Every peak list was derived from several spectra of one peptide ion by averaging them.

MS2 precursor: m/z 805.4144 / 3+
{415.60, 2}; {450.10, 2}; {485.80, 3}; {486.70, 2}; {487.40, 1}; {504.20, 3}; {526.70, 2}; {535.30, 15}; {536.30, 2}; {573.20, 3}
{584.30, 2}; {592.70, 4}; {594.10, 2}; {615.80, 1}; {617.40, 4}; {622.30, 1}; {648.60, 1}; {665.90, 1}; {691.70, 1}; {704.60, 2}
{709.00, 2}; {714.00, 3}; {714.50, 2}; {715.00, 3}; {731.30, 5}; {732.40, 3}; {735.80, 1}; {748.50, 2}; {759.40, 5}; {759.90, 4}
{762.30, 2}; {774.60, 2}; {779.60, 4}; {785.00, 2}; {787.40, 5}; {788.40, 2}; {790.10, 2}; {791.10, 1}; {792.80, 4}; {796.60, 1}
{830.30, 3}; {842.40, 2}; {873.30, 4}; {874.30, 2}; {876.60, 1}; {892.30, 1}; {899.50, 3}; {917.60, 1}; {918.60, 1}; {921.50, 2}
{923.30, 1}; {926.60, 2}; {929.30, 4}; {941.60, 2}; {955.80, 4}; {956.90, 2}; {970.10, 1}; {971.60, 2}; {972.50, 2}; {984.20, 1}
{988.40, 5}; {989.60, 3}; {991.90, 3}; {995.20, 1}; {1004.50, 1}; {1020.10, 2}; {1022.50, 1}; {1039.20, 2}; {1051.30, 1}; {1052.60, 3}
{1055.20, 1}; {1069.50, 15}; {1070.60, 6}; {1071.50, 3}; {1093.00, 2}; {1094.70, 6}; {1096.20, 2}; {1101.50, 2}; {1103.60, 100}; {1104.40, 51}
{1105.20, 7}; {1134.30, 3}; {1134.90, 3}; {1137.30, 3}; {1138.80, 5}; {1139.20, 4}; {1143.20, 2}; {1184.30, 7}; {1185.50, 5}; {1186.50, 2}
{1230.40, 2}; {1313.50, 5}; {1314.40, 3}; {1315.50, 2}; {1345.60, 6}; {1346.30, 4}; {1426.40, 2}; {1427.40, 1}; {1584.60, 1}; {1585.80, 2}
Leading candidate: HAPVVLNVSALEDPVNWSAMHK [0.99]
Elemental formula: C108H168N30O31S
Theoretical neutral mass: 2413.2212 Da
Backbone bonds with an ion: 13 of 21
Organism: Escherichia coli
Residues the ladder does not order: P3-V5, S9-A10, P14-V15, S18-K22
Peak assignments: 504.20 is b(5), 535.30 is y(9)++, 573.20 is y(5), 592.70 is y(10)++, 617.40 is b(6), 731.30 is b(7), 732.40 is b(7) iso1, 759.40 is y(6), 792.80 is y(14)++, 830.30 is b(8), 873.30 is y(7), 874.30 is y(7) iso1, 921.50 is b(17)++, 988.40 is b(10), 989.60 is b(10) iso1, 1069.50 is y(9), 1070.60 is y(9) iso1, 1103.60 is y(20)++, 1139.20 is y(21)++, 1313.50 is y(11), 1314.40 is y(11) iso1, 1345.60 is b(13)

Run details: Taxonomy: Escherichia coli. Spectra were acquired by CID fragmentation. Fragments were measured at unit resolution, so match them within 0.5 m/z.